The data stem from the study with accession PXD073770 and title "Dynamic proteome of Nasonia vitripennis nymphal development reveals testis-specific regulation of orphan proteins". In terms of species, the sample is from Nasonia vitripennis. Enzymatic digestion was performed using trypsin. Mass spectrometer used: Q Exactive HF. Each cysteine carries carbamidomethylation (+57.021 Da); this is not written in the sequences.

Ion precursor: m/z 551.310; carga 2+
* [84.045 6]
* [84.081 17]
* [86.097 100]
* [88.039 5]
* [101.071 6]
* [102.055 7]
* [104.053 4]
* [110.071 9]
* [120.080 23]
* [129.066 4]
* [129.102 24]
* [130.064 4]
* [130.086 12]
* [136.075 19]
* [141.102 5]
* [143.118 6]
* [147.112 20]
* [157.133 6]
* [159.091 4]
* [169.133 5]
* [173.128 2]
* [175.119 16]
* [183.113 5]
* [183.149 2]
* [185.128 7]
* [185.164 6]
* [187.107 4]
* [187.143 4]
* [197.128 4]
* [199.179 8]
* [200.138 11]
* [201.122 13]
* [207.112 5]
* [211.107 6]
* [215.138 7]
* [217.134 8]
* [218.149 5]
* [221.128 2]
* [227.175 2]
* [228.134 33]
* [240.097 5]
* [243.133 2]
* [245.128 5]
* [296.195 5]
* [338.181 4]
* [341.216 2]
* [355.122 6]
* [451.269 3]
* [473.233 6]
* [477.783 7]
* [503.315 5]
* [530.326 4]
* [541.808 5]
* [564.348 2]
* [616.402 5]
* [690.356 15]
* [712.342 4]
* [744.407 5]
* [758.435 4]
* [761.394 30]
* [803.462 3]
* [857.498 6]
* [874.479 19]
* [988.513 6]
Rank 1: INIACEIIR [secure, 99%]
PTMs: only the fixed ones | Molecular formula: C47H84N14O14S | Calculated monoisotopic mass: 1100.6012 Da | Residues whose order the peaks leave open: E6-I8
Identified fragments: 175.119 is y1, 530.326 is y4, 690.356 is y5, 761.394 is y6, 874.479 is y7, 988.513 is y8, 228.134 is b2, 341.216 is b3, 211.107 is b2-17, 200.138 is a2, 157.133 is int. IA-28, 185.128 is int. IA, 199.179 is int. II-28, 215.138 is int. EI-28, 227.175 is int. II, 243.133 is int. EI, 84.045 is E-18 immonium, 86.097 is L/I immonium, 102.055 is E immonium